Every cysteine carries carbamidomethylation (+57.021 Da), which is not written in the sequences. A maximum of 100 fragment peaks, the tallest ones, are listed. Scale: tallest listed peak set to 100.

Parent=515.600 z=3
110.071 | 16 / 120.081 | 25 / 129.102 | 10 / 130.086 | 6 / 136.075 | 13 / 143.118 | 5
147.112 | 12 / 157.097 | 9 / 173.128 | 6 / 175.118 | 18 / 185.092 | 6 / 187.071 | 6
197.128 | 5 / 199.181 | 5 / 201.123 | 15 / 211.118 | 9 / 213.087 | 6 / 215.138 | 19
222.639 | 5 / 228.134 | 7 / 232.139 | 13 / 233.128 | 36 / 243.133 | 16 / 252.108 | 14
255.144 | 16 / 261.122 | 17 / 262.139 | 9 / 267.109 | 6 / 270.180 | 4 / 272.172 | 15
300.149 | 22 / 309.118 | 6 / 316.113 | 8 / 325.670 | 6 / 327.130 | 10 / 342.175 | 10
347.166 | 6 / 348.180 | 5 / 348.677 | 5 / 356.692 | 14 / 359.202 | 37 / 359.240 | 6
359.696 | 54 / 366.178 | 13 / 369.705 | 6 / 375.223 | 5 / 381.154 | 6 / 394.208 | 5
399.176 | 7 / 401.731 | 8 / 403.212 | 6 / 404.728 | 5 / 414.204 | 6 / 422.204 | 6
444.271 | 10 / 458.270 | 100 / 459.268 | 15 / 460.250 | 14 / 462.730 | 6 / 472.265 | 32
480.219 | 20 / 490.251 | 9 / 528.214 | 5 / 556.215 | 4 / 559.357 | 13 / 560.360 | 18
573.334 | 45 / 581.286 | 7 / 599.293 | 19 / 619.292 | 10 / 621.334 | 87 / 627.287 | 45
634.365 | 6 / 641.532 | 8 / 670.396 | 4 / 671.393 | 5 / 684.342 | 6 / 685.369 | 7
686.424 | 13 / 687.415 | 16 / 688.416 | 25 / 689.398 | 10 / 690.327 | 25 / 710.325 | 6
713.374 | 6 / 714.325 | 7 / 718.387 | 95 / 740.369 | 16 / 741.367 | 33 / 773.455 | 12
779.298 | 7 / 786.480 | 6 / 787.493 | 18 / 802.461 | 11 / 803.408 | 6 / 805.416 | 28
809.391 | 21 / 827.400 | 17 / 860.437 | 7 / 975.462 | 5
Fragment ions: [(458.270, "y(4)"), (718.387, "y(6)"), (621.334, "y(5)"), (359.696, "y(6)++"), (627.287, "b(5)"), (359.202, "y(3)"), (233.128, "internal-PY-CO"), (805.416, "y(7)"), (120.081, "immonium F"), (809.391, "b(7)-H2O"), (480.219, "b(4)"), (599.293, "a(5)"), (175.118, "y(1)"), (827.400, "b(7)"), (261.122, "internal-PY"), (255.144, "y(2)-NH3"), (110.071, "immonium H"), (740.369, "b(6)"), (272.172, "y(2)"), (201.123, "a(2)"), (252.108, "internal-HN"), (366.178, "b(3)"), (136.075, "immonium Y"), (342.175, "y(3)-NH3"), (157.097, "internal-SP-CO"), (399.176, "internal-HNF"), (414.204, "b(7)++"), (403.212, "y(7)++"), (185.092, "internal-SP"), (462.730, "b(8)++"), (267.109, "internal-EH"), (394.208, "y(7)-H2O++")]
Candidate: VEHNFLSPYVSPR
Confidence in the match: firm, 99%
Alternative assignments: none found
Calculated mass: 1543.7783 Da | Explained intensity: 54% | Backbone bonds with an ion: 10 of 12 | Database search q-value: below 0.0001 | Order not shown by the fragments: V1-H3

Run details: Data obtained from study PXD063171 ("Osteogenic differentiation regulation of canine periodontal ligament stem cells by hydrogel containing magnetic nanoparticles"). The sample was taken from Canis lupus lupus. Conditions of this sample: material: periodontal ligament stem cells. Protein digestion was performed with trypsin. Data were collected on Q Exactive.